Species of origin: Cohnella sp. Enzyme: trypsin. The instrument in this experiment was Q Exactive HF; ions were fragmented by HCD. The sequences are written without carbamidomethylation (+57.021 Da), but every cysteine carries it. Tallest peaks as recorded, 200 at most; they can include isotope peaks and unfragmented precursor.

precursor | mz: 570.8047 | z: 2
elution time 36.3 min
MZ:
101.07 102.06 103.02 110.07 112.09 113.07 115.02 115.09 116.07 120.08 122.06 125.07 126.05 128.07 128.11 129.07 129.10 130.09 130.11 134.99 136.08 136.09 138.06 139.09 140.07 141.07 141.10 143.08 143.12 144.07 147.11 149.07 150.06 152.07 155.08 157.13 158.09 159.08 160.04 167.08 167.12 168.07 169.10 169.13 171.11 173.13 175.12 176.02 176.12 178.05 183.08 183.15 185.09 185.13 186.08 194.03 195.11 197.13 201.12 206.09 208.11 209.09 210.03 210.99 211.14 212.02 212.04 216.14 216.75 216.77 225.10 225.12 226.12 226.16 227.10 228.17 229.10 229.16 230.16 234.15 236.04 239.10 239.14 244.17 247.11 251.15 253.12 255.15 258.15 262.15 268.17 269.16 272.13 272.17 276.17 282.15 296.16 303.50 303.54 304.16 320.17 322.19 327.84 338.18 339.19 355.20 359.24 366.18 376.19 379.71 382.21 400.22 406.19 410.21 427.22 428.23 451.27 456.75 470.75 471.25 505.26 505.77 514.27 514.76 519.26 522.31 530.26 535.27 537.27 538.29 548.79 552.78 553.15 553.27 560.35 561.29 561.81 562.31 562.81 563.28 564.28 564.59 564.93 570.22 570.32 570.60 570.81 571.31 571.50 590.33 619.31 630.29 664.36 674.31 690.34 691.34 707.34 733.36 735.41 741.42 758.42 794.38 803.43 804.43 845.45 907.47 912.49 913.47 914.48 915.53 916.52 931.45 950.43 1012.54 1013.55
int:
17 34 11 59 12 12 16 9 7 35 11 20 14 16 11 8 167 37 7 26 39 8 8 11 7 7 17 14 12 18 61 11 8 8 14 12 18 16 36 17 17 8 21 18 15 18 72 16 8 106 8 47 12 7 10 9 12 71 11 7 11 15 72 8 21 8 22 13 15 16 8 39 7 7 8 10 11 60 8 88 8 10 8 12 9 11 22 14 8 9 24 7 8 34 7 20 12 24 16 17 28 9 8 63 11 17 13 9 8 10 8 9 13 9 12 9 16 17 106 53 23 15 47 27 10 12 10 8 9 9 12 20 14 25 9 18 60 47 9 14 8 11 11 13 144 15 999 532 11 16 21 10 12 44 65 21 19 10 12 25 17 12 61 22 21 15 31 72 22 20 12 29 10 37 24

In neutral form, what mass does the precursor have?
1139.595 Da. Working: subtract the proton mass 1.00728 from the m/z, then multiply by 2.

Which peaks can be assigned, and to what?
147.11 y1, 234.15 y2, 406.19 y4, 505.26 y5, 619.31 y6, 690.34 y7, 803.43 y8, 470.75 y9(2+), 514.27 y10(2+), 201.12 b2, 338.18 b3, 451.27 b4, 522.31 b5, 735.41 b7, 907.47 b9, 129.10 y1-H2O, 130.09 y1-NH3, 216.14 y2-H2O, 320.17 b3-H2O, 173.13 a2, 561.81 precursor-H2O(2+), 570.81 precursor(2+), 272.13 VGD internal, 322.19 HLA internal, 110.07 immonium H, 130.11 y1-H2O 13C, 339.19 b3 13C, 471.25 y9(2+) 13C, 562.31 precursor-H2O(2+) 13C, 562.81 precursor-H2O(2+) 13C2, 571.31 precursor(2+) 13C, 691.34 y7 13C, 804.43 y8 13C

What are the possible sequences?
LSHLANVGDSK
Assignment confidence: secure, 99%
Next best: nothing close

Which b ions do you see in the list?
b2, b3, b4, b5, b7 and b9.

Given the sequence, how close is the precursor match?
The theoretical m/z is 570.8040, which gives an error of +1.2 ppm.

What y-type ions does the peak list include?
y1, y2, y4, y5, y6, y7, y8, y9 and y10.

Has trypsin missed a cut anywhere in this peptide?
No site was missed.